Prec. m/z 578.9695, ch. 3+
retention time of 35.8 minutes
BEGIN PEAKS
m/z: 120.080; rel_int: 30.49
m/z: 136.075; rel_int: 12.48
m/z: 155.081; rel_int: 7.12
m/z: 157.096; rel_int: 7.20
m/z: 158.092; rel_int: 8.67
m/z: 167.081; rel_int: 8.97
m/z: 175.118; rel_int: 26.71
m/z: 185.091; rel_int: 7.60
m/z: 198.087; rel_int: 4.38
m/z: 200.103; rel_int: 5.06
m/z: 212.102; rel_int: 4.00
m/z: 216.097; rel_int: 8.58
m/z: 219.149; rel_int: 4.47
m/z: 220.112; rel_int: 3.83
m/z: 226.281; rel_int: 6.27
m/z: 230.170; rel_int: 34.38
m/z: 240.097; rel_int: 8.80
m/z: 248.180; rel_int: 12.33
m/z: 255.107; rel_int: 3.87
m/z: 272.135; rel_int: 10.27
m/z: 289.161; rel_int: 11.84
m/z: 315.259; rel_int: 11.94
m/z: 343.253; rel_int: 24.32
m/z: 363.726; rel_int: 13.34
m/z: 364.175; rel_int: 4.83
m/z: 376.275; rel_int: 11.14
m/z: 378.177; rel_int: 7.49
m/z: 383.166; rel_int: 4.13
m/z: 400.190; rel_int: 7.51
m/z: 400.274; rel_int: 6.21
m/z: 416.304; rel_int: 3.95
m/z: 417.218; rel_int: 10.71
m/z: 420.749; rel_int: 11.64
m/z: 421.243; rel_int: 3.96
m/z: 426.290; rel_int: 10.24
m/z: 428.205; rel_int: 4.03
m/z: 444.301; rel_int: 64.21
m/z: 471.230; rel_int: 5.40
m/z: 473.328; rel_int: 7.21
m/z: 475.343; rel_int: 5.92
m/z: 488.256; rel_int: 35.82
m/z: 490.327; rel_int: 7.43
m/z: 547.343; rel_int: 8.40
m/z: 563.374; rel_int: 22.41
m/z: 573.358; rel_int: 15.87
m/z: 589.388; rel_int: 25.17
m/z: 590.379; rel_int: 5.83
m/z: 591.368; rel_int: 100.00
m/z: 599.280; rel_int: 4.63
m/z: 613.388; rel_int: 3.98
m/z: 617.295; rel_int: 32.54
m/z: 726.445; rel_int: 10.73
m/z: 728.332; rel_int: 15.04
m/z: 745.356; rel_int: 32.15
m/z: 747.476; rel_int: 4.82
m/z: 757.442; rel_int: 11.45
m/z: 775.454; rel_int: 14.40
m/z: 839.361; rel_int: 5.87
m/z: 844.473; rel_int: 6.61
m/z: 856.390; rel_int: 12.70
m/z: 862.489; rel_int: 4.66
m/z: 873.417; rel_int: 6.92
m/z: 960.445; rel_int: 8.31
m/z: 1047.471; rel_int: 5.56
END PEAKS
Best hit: (tmt)-ITFPSSQQEAQNR
Posterior probability: 99%
Modified residues: a TMT 6/10/11-plex tag on the N-terminus
Formula: C71[13C]4H120N21[15N]O25
Calculated monoisotopic mass: 1733.8900 Da
Precursor mass error: -1.9 ppm
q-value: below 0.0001
Protein's organism: Homo sapiens
Ions assigned: F immonium 120.080; int(PS-CO) 157.096; y1-NH3+ 158.092; int(PS-H2O) 167.081; y1+ 175.118; int(PS) 185.091; int(SQ-H2O) 198.087; int(AQ) 200.103; int(SQ) 216.097; intact tag 230.170; y2-NH3+ 272.135; y2+ 289.161; a1+ 315.259; b1+ 343.253; y6-H2O++ 364.175; y3-NH3+ 400.190; a2+ 416.304; y3+ 417.218; b2-H2O+ 426.290; y7-H2O++ 428.205; b2+ 444.301; y4-NH3+ 471.230; y4+ 488.256; a3+ 563.374; b3-H2O+ 573.358; b3+ 591.368; y5+ 617.295; y6-NH3+ 728.332; y6+ 745.356; b5-H2O+ 757.442; b5+ 775.454; b6-H2O+ 844.473; y7-NH3+ 856.390; b6+ 862.489; y7+ 873.417; y8+ 960.445; y9+ 1047.471

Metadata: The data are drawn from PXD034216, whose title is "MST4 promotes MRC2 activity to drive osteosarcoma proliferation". The specimen is from Homo sapiens. Recorded for this sample: strain: SaOS-2; material: osteosarcoma cells; tmt mix: MST4 overexpression and empty vector control, three replicates each. Digestion was done with trypsin. Mass spectrometer: Orbitrap Fusion. Fragmentation method: HCD.